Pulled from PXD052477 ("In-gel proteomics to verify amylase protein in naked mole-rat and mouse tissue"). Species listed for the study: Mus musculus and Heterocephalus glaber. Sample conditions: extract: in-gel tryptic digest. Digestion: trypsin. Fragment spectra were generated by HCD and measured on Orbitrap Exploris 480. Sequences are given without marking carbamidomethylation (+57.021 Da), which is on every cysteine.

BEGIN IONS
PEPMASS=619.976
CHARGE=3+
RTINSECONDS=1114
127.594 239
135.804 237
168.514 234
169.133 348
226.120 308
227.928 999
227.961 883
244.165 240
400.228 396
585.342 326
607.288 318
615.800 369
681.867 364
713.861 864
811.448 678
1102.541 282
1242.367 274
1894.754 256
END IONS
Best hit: GSVSTPVQGSM[Oxidation]PEGKPQR
How sure: 90%
Modified residues: oxidation on M11
Elemental formula: C76H128N24O28S
Calculated monoisotopic mass: 1856.9051 Da
Matched intensity: 51%
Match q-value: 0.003
Annotated peaks: 400.23 y3 +PQR; 585.34 y5 +GK; 811.45 y7 +PE; 1102.54 y10 +GSM[Oxidation]; 615.80 y11++ +Q; 713.86 y13++ +PV; 607.29 y11-NH3++; 681.87 y13-CH4SO++; 226.12 b3-H2O